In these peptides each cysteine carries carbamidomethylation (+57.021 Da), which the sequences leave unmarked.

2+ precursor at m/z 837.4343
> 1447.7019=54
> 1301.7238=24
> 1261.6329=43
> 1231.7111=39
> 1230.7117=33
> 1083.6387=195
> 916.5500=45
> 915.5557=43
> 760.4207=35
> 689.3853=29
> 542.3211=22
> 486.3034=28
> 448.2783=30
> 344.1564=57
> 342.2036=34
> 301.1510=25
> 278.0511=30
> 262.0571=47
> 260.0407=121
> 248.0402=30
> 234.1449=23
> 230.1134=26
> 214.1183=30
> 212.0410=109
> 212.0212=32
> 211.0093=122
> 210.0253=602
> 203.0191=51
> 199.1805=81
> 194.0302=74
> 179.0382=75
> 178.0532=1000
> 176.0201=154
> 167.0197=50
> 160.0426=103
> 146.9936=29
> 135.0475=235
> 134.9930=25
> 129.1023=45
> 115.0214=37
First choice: LIDAGSN(+0.98)ELAATSSPVK
P(correct): 0.80
Precursor neutral mass: 1672.854 Da
Annotation:
- 129.1023: y1-H2O
- 199.1805: a2
- 342.2036: b3
- 689.3853: y7
- 760.4207: y8
- 1261.6329: y13
- 1447.7019: y15

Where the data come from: The biological source of the sample is Drosophila melanogaster. Sample details: material: whole adult flies; extract: anti-GFP immunoprecipitate. Proteolytic enzyme: trypsin. Instrument of acquisition: Q Exactive.